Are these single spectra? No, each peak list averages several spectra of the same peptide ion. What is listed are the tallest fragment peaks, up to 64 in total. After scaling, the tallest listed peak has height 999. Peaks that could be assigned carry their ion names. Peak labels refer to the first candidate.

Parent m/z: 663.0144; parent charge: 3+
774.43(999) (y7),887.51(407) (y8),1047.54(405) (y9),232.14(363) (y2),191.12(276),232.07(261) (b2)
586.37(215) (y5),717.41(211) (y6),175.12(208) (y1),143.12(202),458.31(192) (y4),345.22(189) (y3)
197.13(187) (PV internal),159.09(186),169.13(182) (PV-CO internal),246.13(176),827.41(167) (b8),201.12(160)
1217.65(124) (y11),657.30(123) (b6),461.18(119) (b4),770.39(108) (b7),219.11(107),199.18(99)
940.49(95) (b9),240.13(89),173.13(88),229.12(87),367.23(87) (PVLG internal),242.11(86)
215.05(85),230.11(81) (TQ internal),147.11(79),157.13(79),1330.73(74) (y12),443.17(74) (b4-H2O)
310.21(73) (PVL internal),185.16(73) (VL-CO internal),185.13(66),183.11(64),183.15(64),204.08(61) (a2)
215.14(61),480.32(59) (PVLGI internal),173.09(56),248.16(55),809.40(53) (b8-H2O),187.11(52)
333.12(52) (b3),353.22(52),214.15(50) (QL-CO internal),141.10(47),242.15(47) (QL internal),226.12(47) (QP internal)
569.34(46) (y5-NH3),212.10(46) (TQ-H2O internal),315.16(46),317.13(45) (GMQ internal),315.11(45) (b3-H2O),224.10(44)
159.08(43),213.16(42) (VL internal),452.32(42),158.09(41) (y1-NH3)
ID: AC[Carbamidomethyl]TQPVLGIC[Carbamidomethyl]LGMQLLGR (99%)
Monoisotopic mass: 1986.0213 Da; Bonds covered: 15 of 17

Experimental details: The biological source of the sample is Escherichia coli. Fragmentation mode: HCD.